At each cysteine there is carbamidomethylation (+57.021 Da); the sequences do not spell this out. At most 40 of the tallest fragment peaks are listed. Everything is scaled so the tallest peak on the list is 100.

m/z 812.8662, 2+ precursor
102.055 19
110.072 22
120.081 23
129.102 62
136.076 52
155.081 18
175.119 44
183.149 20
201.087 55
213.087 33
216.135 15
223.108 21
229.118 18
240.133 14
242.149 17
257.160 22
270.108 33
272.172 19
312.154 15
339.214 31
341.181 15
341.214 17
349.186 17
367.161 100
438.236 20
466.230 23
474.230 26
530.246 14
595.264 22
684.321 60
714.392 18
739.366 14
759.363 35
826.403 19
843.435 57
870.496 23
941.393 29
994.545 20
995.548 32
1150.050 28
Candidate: KQS(+79.97)LFQEPGPDVEA (probable)
PTMs: phosphorylation on S3
Elemental formula: C68H106N17O27P
Calculated mass: 1623.7182 Da
Precursor error: -0.2 ppm
Backbone bonds with an ion: 3 of 13
Protein's organism: Homo sapiens
Neutral mass: 1623.718 Da
Order taken from the database: K1-Q2, S3-F5, Q6-G9, P10-A14
Peak assignments: y5 530.246, b2 257.160, b5 684.321, y2-H2O 201.087, b2-NH3 240.133, b6-H3PO4 714.392, b7-H3PO4 843.435, internal GPD 270.108, internal PDV 312.154, internal PGPD 367.161, internal PGPDV 466.230, imm. E 102.055, imm. F 120.081

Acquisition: organism=Homo sapiens. Cells lysed in guanidine HCl, trypsin digested, desalted on C18, phosphopeptides enriched by Fe3+-IMAC; nanoLC 3.5 h gradient on C18, Q Exactive Plus, data-dependent HCD, label-free. Sample conditions: health: multiple myeloma; strain: AMO-1; extract: phosphopeptide enrichment (Fe3+-IMAC). Enzymatic digestion was performed using trypsin. Instrument and fragmentation method: Q Exactive Plus, HCD.